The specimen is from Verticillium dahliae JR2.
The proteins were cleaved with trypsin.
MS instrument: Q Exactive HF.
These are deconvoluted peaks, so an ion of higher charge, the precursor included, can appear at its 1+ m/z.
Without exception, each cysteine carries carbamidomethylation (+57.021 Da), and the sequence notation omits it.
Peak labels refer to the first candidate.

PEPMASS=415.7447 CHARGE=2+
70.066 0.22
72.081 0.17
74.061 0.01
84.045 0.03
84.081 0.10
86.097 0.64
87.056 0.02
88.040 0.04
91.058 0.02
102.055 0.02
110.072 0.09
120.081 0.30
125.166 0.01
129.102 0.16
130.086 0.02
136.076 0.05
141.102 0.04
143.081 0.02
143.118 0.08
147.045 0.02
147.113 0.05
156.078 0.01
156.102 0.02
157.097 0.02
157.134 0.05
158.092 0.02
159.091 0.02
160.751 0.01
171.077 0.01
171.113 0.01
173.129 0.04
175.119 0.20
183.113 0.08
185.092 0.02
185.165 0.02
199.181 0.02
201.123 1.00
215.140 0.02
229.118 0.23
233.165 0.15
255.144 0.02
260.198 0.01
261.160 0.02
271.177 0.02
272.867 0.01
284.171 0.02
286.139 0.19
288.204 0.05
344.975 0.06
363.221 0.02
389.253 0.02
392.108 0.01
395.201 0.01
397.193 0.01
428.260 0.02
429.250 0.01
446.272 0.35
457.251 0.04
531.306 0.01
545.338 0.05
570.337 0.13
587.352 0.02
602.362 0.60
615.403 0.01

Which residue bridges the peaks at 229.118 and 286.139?
Measured gap 57.021 versus residue mass 57.021: a match to glycine (G).

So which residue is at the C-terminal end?
R, arginine.

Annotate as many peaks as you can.
| m/z | ion |
|---|---|
| 72.081 | imm(V) |
| 74.061 | imm(T) |
| 86.097 | imm(L/I) |
| 88.040 | a(1)+ |
| 129.102 | internal GV-CO |
| 143.118 | internal LG-CO |
| 157.097 | internal GV |
| 158.092 | y(1)-NH3+ |
| 171.113 | internal LG |
| 175.119 | y(1)+ |
| 201.123 | a(2)+ |
| 215.140 | internal TL |
| 229.118 | b(2)+ |
| 271.177 | y(2)-NH3+ |
| 286.139 | b(3)+ |
| 288.204 | y(2)+ |
| 389.253 | y(3)+ |
| 428.260 | y(4)-H2O+ |
| 429.250 | y(4)-NH3+ |
| 446.272 | y(4)+ |
| 545.338 | y(5)+ |
| 602.362 | y(6)+ |

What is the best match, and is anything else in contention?
DLGVGTLR - 90%

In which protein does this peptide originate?
N-acetyltransferase domain-containing protein (BJF96_g6376, A0A2J8FGT5), residues 73 to 80.

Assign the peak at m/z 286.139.
The peak at m/z 286.139 is assigned to b(3)+, which represents the first 3 residues (DLG), charge 1+.

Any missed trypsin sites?
The peptide contains none.

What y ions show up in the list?
y1, y2, y3, y4, y5 and y6.